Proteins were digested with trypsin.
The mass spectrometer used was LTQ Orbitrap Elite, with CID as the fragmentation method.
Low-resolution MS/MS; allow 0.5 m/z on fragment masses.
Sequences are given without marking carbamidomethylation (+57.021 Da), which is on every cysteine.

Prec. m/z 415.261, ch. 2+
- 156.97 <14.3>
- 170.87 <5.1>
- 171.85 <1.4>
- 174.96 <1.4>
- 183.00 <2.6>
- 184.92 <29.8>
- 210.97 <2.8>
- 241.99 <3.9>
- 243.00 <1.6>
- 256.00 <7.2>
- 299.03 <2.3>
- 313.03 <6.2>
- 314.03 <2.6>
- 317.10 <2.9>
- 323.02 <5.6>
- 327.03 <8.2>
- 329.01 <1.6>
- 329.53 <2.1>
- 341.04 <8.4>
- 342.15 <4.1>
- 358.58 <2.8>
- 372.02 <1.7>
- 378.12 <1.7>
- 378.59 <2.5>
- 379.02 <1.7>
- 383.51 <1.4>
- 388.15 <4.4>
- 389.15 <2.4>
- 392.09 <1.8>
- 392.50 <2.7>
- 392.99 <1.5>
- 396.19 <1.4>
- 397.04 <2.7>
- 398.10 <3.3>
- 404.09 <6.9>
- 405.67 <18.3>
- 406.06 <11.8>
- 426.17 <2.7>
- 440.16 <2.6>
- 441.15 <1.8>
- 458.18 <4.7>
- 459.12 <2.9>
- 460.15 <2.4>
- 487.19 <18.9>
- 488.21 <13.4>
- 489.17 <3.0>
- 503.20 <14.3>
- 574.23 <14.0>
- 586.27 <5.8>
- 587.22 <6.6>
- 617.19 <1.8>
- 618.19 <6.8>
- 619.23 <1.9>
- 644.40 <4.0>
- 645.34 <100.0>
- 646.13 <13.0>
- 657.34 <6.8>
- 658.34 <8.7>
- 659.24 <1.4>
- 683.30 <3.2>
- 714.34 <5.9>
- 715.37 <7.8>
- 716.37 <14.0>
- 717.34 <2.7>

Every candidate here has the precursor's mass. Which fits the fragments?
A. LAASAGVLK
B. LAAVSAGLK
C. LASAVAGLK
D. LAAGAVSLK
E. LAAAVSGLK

Answer E: LAAAVSGLK. b and y ions matched to peaks: 9 for A, 10 for B, 9 for C, 9 for D and 13 for E.

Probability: 0.99
Matched peaks: a2 at 156.97, b2 at 184.92, b3 at 256.00, y3 at 317.10, b4 at 327.03, y4 at 404.09, precursor-18^2 at 406.06, b5 at 426.17, y5 at 503.20, y6 at 574.23, y7 at 645.34, b8 at 683.30, y8 at 716.37, y8 M+1 at 717.34